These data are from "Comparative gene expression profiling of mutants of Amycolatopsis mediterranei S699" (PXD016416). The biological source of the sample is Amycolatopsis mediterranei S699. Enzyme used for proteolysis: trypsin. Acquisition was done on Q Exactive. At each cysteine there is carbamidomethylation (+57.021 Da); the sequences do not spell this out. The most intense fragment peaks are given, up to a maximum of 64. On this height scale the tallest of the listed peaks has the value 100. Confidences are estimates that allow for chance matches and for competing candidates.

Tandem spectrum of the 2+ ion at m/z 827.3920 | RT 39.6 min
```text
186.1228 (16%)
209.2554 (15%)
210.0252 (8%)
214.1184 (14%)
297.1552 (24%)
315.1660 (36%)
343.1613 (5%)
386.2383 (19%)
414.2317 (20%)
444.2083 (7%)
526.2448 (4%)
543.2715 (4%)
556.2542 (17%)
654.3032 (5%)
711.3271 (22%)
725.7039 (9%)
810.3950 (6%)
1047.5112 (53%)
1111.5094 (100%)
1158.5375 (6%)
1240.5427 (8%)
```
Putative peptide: VTNVEPGM[Oxidation]VGGTDFSK
Confidence: 0.90
Molecular formula: C70H112N18O26S; Theoretical neutral mass: 1652.7716 Da; Precursor error: -1.3 ppm; Bonds covered: 7 of 15; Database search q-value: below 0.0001; Taxon: Amycolatopsis mediterranei; Neutral mass: 1652.769 Da
Fragment annotation: {"NV-CO internal": 186.1228, "NV internal": 214.1184, "b3-H2O": 297.1552, "b3": 315.1660, "NVE internal": 343.1613, "a4": 386.2383, "b4": 414.2317, "TNVE internal": 444.2083, "b5-NH3": 526.2448, "b5": 543.2715, "y11++": 556.2542, "y6": 654.3032, "y7": 711.3271, "y8": 810.3950, "y11": 1111.5094, "b12": 1158.5375, "y12": 1240.5427}